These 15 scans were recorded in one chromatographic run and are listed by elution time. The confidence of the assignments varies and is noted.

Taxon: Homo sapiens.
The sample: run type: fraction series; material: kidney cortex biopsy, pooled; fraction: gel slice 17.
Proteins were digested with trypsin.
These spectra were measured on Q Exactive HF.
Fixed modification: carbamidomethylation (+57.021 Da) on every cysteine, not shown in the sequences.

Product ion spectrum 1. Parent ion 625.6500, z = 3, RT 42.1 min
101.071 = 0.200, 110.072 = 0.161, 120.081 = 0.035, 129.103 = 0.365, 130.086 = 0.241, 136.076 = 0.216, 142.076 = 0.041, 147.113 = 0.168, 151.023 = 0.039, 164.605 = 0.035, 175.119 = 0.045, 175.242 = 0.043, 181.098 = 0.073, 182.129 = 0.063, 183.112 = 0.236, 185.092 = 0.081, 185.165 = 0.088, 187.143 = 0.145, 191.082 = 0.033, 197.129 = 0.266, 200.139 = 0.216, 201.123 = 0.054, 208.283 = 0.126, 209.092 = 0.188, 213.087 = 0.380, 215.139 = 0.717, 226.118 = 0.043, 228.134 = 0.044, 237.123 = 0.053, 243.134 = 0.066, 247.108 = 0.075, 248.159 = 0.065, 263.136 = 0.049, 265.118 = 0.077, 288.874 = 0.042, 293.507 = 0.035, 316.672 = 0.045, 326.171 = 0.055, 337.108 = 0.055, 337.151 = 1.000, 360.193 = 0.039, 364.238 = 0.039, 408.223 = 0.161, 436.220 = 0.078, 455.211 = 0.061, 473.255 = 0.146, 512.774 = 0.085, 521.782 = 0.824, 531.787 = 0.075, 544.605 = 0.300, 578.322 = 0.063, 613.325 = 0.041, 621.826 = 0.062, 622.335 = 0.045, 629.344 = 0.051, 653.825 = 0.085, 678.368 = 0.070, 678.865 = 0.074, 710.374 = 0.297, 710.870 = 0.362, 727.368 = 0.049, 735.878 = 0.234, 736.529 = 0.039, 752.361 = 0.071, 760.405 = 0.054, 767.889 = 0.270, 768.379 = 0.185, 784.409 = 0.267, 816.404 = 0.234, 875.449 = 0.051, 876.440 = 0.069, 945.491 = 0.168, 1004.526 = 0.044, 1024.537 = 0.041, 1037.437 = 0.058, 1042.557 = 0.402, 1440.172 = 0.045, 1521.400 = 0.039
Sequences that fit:
- ELPDLEDLM(ox)KRENQK with an M+1 precursor 0.90
Bonds covered: 6 of 14 | Source protein: Glyoxalase domain-containing protein 4 (GLOD4, Q9HC38) | Position in protein: 225-239 | Protein's organism: Homo sapiens
Peak identities: {"y1": 147.11, "y8++": 531.79, "y10++": 653.83, "y11++": 710.37, "y12++": 767.89, "y13++": 816.40, "y13+++": 544.61, "b2": 243.13, "b4": 455.21, "y1-H2O": 129.10, "y1-NH3": 130.09, "y10-CH4SO++": 621.83, "y11-CH4SO++": 678.37, "y12-CH4SO++": 735.88, "y13-CH4SO++": 784.41, "a2": 215.14, "imm(Q)": 101.07, "y11-CH4SO++ iso1": 678.87, "y11++ iso1": 710.87}

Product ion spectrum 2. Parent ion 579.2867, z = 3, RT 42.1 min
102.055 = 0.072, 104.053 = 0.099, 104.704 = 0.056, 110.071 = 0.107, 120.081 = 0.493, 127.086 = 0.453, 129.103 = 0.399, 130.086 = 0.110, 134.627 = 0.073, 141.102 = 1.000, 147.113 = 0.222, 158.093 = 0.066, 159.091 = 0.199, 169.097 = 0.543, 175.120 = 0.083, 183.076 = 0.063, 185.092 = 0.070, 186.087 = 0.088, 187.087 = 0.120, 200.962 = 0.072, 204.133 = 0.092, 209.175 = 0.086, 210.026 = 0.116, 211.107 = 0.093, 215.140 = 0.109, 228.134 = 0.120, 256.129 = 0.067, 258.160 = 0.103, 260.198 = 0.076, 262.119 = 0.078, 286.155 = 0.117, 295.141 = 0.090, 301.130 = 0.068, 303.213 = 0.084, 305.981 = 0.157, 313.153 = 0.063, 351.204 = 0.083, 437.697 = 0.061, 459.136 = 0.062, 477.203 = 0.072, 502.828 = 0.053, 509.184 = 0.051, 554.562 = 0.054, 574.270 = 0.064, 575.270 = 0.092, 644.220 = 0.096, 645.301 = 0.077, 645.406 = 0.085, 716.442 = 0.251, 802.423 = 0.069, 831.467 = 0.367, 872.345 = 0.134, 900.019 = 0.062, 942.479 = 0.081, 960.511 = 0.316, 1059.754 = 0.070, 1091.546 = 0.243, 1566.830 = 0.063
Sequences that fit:
- (+26)-AASGFNAMEDAQTLRK 0.90
Bonds covered: 11 of 15 | Source protein: Annexin A4 (ANXA4, P09525) | Position in protein: 10-25 | Protein's organism: Homo sapiens
Peak identities: {"y1": 147.11, "y2": 303.21, "y5": 645.41, "y6": 716.44, "y7": 831.47, "y8": 960.51, "y9": 1091.55, "b2": 169.10, "b3": 256.13, "b4": 313.15, "b6": 574.27, "b7": 645.30, "y1-H2O": 129.10, "y1-NH3": 130.09, "b4-H2O": 295.14, "a2": 141.10, "a3": 228.13, "internal-NA-CO": 158.09, "internal-NA": 186.09, "internal-TL": 215.14, "internal-FN": 262.12, "imm(E)": 102.06, "imm(M)": 104.05, "imm(F)": 120.08}

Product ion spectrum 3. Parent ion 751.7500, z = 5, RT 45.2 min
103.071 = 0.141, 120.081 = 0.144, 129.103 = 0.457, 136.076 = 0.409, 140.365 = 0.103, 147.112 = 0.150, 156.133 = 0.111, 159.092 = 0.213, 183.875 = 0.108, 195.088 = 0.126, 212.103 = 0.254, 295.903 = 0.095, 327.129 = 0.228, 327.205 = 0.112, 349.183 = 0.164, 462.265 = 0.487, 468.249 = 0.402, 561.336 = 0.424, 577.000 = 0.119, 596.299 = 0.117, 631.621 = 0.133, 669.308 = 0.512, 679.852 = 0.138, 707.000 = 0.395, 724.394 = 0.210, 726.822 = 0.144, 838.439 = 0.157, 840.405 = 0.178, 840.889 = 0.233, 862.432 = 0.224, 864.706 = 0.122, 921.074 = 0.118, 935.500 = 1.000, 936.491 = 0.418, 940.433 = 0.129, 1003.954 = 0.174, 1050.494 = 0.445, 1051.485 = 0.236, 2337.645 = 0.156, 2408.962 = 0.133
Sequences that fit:
- HGGYKPSDEHKTDLN(deam)PDNLQGGDDLDPNYVLSSR 0.50
- HGGYKPSDEHKTDLNPDN(deam)LQGGDDLDPNYVLSSR 0.30
These differ only in where the modification sits.
Peak identities, assuming the first: {"y3": 349.18, "y4": 462.27, "y5": 561.34, "y6": 724.39, "y7": 838.44, "y8": 935.50, "y8++": 468.25, "b2": 195.09, "b12++": 669.31, "b13++": 726.82, "b15++": 840.89, "b17+++": 631.62, "b18++": 1003.95, "b24+++": 864.71, "b19-H2O++": 1051.49, "internal-PN": 212.10, "internal-PDN": 327.13, "imm(Y)": 136.08}

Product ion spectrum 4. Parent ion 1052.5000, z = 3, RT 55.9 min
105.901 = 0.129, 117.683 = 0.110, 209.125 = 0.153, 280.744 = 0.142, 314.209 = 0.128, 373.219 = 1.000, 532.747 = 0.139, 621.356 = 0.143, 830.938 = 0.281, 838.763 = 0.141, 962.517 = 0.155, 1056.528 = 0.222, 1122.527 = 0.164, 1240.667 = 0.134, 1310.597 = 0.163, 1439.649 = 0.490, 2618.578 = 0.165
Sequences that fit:
- VAIDRGTEVDIASGM(ox)AIEGMCYAQNIPTR with an M+1 precursor 0.90
Bonds covered: 7 of 28 | Source protein: Enoyl-CoA hydratase domain-containing protein 2, mitochondrial (ECHDC2, Q86YB7) | Position in protein: 244-272 | Protein's organism: Homo sapiens
Peak identities: {"y3": 373.22, "y8": 962.52, "y9": 1122.53, "y11": 1310.60, "y12": 1439.65, "b10": 1056.53, "b12": 1240.67}

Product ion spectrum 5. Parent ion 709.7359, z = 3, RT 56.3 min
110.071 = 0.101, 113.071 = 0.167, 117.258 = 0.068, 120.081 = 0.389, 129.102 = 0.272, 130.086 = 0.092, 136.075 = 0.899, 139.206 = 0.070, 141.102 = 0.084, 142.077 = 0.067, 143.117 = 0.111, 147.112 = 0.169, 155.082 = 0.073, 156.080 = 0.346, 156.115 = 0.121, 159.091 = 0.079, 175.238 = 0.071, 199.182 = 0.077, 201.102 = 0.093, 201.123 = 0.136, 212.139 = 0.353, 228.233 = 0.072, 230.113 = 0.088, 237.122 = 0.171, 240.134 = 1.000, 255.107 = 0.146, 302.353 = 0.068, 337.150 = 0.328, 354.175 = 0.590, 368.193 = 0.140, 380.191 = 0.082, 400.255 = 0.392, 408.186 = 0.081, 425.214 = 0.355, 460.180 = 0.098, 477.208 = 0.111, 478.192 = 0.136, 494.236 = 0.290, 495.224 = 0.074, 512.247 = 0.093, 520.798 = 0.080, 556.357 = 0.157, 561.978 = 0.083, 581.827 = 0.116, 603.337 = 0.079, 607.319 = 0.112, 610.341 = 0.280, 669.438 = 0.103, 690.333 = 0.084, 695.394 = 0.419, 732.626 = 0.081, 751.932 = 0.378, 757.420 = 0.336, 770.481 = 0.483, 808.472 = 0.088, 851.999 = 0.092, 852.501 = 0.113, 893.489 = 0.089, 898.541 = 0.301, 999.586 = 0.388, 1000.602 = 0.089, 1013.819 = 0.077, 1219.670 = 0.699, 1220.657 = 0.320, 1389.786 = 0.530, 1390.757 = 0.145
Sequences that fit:
- (+26)-VNNASLIGLGYTQTLRPGVK 0.85
Bonds covered: 15 of 19 | Source protein: Non-selective voltage-gated ion channel VDAC3 (VDAC3, Q9Y277) | Position in protein: 237-256 | Protein's organism: Homo sapiens
Peak identities: {"y1": 147.11, "y4": 400.26, "y5": 556.36, "y6": 669.44, "y7": 770.48, "y8": 898.54, "y9": 999.59, "y10++": 581.83, "y11": 1219.67, "y11++": 610.34, "y13": 1389.79, "y13++": 695.39, "y14++": 751.93, "y15++": 808.47, "y16++": 852.00, "b2": 240.13, "b3": 354.18, "b4": 425.21, "b5": 512.25, "y1-H2O": 129.10, "y1-NH3": 130.09, "b3-NH3": 337.15, "b4-NH3": 408.19, "b5-H2O": 494.24, "b5-NH3": 495.22, "b6-H2O": 607.32, "a2": 212.14, "internal-PG": 155.08, "internal-SL": 201.12, "internal-TQ": 230.11, "imm(Y)": 136.08, "y16++ iso1": 852.50}

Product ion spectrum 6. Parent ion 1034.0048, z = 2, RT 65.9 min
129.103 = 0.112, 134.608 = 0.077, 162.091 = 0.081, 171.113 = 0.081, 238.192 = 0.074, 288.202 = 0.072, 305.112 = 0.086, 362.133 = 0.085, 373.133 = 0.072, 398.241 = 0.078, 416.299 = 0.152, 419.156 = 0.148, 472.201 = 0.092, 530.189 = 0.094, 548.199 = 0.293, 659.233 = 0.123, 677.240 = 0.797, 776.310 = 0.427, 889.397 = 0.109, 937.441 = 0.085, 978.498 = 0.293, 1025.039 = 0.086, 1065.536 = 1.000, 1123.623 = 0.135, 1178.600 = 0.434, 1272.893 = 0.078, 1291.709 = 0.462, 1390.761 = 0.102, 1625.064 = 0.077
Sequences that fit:
- (ac)-FDGGEEVLISGEFNDLRK 0.90
Bonds covered: 10 of 17 | Source protein: 2,4-dienoyl-CoA reductase [(3E)-enoyl-CoA-producing], mitochondrial (DECR1, Q16698) | Position in protein: 299-316 | Protein's organism: Homo sapiens
Peak identities: {"y3": 416.30, "y8": 978.50, "y9": 1065.54, "y10": 1178.60, "y11": 1291.71, "y12": 1390.76, "b2": 305.11, "b3": 362.13, "b4": 419.16, "b5": 548.20, "b6": 677.24, "b7": 776.31, "b8": 889.40, "y1-H2O": 129.10, "b5-H2O": 530.19, "b6-H2O": 659.23, "a1": 162.09, "internal-GGEE": 373.13}

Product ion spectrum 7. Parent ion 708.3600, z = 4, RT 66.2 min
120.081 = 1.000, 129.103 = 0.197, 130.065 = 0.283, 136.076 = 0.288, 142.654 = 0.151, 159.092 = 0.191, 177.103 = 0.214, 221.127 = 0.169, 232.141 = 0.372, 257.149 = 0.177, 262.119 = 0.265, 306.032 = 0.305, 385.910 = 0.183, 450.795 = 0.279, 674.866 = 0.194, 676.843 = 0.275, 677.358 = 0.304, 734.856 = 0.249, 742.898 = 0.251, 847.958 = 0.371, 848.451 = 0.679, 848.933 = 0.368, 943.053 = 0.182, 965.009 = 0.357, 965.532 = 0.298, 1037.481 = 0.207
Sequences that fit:
- WWDEQGVYAPLHSMNDLRVPFIR with an M+1 precursor 0.60
Peak identities: {"y7++": 450.80, "y12++": 742.90, "y14++": 847.96, "y16++": 965.01, "imm(F)": 120.08, "imm(Y)": 136.08, "imm(W)": 159.09}

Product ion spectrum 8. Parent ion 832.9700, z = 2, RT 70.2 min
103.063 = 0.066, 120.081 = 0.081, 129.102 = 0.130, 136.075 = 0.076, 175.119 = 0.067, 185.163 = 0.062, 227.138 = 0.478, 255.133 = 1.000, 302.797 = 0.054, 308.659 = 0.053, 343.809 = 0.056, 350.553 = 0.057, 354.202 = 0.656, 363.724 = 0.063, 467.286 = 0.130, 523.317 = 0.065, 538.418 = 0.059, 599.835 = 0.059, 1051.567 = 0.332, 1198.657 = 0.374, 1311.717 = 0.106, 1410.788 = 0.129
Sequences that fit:
- (+26)-EVVIFGAASELFTKK 0.40
Peak identities: {"y4": 523.32, "y10": 1051.57, "y11": 1198.66, "y11++": 599.84, "y12": 1311.72, "y13": 1410.79, "b2": 255.13, "b3": 354.20, "b4": 467.29, "y1-H2O": 129.10, "a2": 227.14, "imm(F)": 120.08}

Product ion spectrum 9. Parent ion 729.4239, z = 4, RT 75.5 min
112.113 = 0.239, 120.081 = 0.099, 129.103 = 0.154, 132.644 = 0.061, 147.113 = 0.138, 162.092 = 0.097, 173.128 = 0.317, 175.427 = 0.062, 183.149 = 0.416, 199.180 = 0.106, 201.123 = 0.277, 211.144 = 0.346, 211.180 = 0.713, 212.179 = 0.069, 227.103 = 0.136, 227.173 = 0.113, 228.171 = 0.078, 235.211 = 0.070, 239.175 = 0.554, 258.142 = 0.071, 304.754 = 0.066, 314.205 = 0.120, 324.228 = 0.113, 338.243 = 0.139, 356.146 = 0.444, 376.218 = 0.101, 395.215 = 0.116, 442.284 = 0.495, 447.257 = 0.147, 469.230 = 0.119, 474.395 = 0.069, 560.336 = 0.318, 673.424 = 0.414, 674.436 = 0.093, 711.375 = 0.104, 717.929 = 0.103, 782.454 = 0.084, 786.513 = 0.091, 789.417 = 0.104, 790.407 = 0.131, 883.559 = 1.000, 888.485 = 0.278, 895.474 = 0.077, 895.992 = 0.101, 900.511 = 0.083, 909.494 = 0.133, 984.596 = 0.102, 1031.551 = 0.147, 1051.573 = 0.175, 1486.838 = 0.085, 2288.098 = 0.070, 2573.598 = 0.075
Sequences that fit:
- (+26)-VLVAQHDVYKGLLPEELTPLILATQK 0.85
Bonds covered: 13 of 25 | Source protein: Electron transfer flavoprotein subunit alpha, mitochondrial (ETFA, P13804) | Position in protein: 76-101 | Protein's organism: Homo sapiens
Peak identities: {"y1": 147.11, "y3": 376.22, "y4": 447.26, "y5": 560.34, "y6": 673.42, "y7": 786.51, "y8": 883.56, "y8++": 442.28, "y9": 984.60, "b2": 239.18, "b3": 338.24, "b7": 789.42, "b7++": 395.22, "b8": 888.49, "b16++": 909.49, "y1-H2O": 129.10, "y2-NH3": 258.14, "a2": 211.18, "internal-LP-CO": 183.15, "internal-LL-CO": 199.18, "internal-LP": 211.14, "internal-PE": 227.10, "internal-LL": 227.17, "internal-LLP": 324.23, "internal-PEE": 356.15, "internal-LPEE": 469.23}

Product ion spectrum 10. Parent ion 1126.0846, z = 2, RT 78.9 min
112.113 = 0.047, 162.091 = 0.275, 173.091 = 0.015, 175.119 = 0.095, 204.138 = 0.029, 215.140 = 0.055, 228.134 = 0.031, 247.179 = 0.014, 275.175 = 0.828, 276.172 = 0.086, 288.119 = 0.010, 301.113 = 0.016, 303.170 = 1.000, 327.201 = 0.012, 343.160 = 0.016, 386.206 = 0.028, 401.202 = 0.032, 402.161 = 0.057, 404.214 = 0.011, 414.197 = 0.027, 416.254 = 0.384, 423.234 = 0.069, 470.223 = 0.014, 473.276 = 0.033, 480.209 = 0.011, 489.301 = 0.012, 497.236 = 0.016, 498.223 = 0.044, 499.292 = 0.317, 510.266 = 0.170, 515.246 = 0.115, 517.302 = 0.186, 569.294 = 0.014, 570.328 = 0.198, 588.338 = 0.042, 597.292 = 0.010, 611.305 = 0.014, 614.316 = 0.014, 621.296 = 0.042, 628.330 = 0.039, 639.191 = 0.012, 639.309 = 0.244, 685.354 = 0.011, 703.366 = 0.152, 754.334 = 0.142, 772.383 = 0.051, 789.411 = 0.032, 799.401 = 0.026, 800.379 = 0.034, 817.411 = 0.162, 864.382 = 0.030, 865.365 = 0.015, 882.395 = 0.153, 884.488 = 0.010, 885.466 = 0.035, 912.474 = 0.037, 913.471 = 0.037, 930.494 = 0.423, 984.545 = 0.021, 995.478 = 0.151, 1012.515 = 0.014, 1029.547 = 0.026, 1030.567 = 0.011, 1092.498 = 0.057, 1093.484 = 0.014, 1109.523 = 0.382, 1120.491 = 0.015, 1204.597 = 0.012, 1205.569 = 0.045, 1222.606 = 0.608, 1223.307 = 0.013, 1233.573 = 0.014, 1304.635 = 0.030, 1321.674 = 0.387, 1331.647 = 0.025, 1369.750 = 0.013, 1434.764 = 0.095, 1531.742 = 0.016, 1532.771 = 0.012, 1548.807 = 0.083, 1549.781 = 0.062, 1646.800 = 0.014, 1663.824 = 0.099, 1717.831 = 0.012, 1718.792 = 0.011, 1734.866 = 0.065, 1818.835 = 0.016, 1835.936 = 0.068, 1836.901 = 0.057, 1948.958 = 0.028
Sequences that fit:
- (+26)-IYLTADNLVLNLQDESFTR 0.85
Bonds covered: 16 of 18 | Source protein: Prohibitin-2 (PHB2, Q99623) | Position in protein: 271-289 | Protein's organism: Homo sapiens
Peak identities: {"y1": 175.12, "y3": 423.23, "y4": 510.27, "y5": 639.31, "y6": 754.33, "y7": 882.40, "y8": 995.48, "y9": 1109.52, "y10": 1222.61, "y11": 1321.67, "y12": 1434.76, "y13": 1548.81, "y14": 1663.82, "y15": 1734.87, "b2": 303.17, "b3": 416.25, "b4": 517.30, "b5": 588.34, "b6": 703.37, "b7": 817.41, "b8": 930.49, "y5-H2O": 621.30, "y7-H2O": 864.38, "y7-NH3": 865.37, "y9-NH3": 1092.50, "y10-H2O": 1204.60, "y10-NH3": 1205.57, "y14-NH3": 1646.80, "y15-NH3": 1717.83, "b4-H2O": 499.29, "b5-H2O": 570.33, "b6-H2O": 685.35, "b7-H2O": 799.40, "b7-NH3": 800.38, "b8-H2O": 912.47, "b8-NH3": 913.47, "a1": 112.11, "a2": 275.18, "a7": 789.41, "internal-TA": 173.09, "internal-LT": 215.14, "internal-NL": 228.13, "internal-TAD": 288.12, "internal-ADN": 301.11, "internal-NLV": 327.20, "internal-DNL": 343.16, "internal-LTAD": 401.20, "internal-TADN": 402.16, "internal-ADNL": 414.20}

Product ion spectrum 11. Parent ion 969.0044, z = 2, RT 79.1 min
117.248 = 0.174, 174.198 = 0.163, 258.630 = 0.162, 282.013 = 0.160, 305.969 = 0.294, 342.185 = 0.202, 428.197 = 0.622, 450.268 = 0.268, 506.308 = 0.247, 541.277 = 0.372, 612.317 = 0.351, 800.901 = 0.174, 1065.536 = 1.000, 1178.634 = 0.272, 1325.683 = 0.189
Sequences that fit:
- (+26)-LGACLAFLPEAFDFIAR 0.40
Peak identities: {"y4": 506.31, "y9": 1065.54, "y10": 1178.63, "y11": 1325.68, "b4": 428.20, "b5": 541.28, "b6": 612.32}

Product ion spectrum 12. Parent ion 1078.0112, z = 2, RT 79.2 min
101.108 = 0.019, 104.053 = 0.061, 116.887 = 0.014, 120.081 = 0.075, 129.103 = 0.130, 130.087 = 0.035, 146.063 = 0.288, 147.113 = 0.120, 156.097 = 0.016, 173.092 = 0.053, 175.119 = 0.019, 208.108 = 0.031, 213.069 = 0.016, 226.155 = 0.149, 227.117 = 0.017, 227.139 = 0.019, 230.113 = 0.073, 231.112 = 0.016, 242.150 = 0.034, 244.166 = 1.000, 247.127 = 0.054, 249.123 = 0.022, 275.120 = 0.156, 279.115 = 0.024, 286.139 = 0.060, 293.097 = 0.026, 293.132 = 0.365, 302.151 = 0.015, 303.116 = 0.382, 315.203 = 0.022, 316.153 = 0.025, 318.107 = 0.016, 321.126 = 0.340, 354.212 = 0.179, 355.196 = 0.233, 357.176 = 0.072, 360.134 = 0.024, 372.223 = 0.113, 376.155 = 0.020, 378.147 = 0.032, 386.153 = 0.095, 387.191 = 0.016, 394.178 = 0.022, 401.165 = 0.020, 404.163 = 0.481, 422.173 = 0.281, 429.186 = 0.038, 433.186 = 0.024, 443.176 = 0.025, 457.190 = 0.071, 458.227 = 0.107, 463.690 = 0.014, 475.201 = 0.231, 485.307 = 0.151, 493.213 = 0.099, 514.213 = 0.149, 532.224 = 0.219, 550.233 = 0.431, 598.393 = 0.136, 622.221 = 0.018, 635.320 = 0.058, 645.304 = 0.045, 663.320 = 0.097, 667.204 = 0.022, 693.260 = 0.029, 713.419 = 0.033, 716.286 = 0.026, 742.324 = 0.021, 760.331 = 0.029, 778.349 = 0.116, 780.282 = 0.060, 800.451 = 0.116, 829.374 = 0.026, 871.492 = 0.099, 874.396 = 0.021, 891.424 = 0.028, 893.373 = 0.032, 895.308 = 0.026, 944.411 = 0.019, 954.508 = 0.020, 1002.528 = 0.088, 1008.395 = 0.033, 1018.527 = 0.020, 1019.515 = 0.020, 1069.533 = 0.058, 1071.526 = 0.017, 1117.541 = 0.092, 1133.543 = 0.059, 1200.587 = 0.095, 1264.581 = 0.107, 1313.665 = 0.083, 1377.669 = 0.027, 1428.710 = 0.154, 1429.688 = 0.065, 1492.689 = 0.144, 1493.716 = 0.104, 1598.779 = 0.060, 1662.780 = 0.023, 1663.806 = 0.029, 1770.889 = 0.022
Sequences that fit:
- (ac)-MFTAGIDLM(ox)DMASDILQPK 0.65
- (ac)-MFTAGIDLMDM(ox)ASDILQPK 0.20
These differ only in where the modification sits.
Source protein: Delta(3,5)-Delta(2,4)-dienoyl-CoA isomerase, mitochondrial (ECH1, Q13011) | Position in protein: 113-131 | Protein's organism: Homo sapiens
Peak identities, assuming the first: {"y1": 147.11, "y2": 244.17, "y3": 372.22, "y4": 485.31, "y5": 598.39, "y6": 713.42, "y7": 800.45, "y8": 871.49, "y9": 1002.53, "y10": 1117.54, "y11": 1264.58, "y12": 1377.67, "y13": 1492.69, "b2": 321.13, "b3": 422.17, "b4": 493.21, "b5": 550.23, "b6": 663.32, "b7": 778.35, "b8": 891.42, "y1-H2O": 129.10, "y1-NH3": 130.09, "y2-H2O": 226.16, "y2-NH3": 227.14, "y3-H2O": 354.21, "y3-NH3": 355.20, "y11-CH4SO": 1200.59, "y13-CH4SO": 1428.71, "y17-CH4SO": 1770.89, "b2-H2O": 303.12, "b3-H2O": 404.16, "b4-H2O": 475.20, "b5-H2O": 532.22, "b6-H2O": 645.30, "b7-H2O": 760.33, "a1": 146.06, "a2": 293.13, "a3": 394.18, "a6": 635.32, "internal-TA": 173.09, "internal-TAG": 230.11, "internal-FT-H2O": 231.11, "internal-LQ": 242.15, "internal-FT": 249.12, "internal-GID": 286.14, "internal-AGID": 357.18, "internal-DLM(ox)": 376.16, "imm(K)": 101.11, "imm(M)": 104.05, "imm(F)": 120.08}

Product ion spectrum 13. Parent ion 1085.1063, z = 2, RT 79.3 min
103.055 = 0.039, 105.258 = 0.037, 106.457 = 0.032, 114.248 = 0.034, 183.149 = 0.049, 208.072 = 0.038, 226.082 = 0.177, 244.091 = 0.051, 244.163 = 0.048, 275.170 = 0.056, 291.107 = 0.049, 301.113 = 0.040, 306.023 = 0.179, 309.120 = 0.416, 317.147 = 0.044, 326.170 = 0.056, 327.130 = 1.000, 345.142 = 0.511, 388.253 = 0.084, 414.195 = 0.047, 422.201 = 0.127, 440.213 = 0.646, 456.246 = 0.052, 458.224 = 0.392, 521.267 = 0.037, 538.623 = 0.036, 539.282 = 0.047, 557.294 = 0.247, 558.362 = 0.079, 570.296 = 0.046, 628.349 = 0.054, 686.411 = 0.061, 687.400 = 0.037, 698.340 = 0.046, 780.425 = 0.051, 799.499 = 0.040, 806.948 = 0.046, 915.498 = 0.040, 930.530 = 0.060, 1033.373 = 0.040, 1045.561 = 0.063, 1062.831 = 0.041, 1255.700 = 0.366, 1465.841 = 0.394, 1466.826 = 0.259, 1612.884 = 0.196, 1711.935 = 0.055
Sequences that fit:
- (ac)-NSTIVFPLPIDMLQGIIGAK 0.90
Bonds covered: 13 of 19 | Source protein: Stomatin (STOM, P27105) | Position in protein: 264-283 | Protein's organism: Homo sapiens
Peak identities: {"y3": 275.17, "y4": 388.25, "y6": 558.36, "y7": 686.41, "y8": 799.50, "y9": 930.53, "y10": 1045.56, "y12": 1255.70, "y12++": 628.35, "y14": 1465.84, "y15": 1612.88, "y15++": 806.95, "b2": 244.09, "b3": 345.14, "b4": 458.22, "b5": 557.29, "b2-H2O": 226.08, "b3-H2O": 327.13, "b4-H2O": 440.21, "b5-H2O": 539.28, "a3": 317.15, "internal-PID": 326.17, "internal-PIDML": 570.30}

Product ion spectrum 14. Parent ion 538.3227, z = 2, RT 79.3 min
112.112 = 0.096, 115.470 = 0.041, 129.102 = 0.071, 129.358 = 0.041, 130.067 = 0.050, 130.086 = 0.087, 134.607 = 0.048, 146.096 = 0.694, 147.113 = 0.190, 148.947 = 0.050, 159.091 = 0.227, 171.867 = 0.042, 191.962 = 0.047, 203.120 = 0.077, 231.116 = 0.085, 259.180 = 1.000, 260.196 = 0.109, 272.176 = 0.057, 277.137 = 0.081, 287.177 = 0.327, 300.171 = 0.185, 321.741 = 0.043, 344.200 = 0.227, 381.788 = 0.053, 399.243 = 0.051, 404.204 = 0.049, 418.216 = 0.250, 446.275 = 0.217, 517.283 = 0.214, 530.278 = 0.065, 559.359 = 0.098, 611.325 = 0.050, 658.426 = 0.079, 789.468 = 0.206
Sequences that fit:
- (+26)-LFMVLWLK 0.90
Bonds covered: 6 of 7 | Source protein: Chloride intracellular channel protein 1 (CLIC1, O00299) | Position in protein: 30-37 | Protein's organism: Homo sapiens
Peak identities: {"y1": 147.11, "y2": 260.20, "y3": 446.28, "y4": 559.36, "y5": 658.43, "y6": 789.47, "b2": 287.18, "b3": 418.22, "b4": 517.28, "y1-H2O": 129.10, "y1-NH3": 130.09, "a1": 112.11, "a2": 259.18, "internal-MV-CO": 203.12, "internal-MV": 231.12, "internal-LW-CO": 272.18, "internal-LW": 300.17, "internal-MVL": 344.20, "internal-MVLW": 530.28, "imm(W)": 159.09}

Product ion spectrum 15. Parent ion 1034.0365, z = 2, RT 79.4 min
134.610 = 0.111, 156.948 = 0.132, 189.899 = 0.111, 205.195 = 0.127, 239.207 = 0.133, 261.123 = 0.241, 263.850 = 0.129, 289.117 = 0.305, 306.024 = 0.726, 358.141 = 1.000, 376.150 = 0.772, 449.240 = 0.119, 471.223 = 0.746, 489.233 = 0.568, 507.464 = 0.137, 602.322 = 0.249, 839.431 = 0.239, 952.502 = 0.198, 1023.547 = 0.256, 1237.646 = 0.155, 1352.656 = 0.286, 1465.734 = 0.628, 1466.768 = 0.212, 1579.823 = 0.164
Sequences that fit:
- (+26)-DFSLILDDVAITELSFSR 0.85
Bonds covered: 9 of 17 | Source protein: Prohibitin-2 (PHB2, Q99623) | Position in protein: 174-191 | Protein's organism: Homo sapiens
Peak identities: {"y7": 839.43, "y8": 952.50, "y9": 1023.55, "y11": 1237.65, "y12": 1352.66, "y13": 1465.73, "b2": 289.12, "b3": 376.15, "b4": 489.23, "b5": 602.32, "b3-H2O": 358.14, "b4-H2O": 471.22, "a2": 261.12}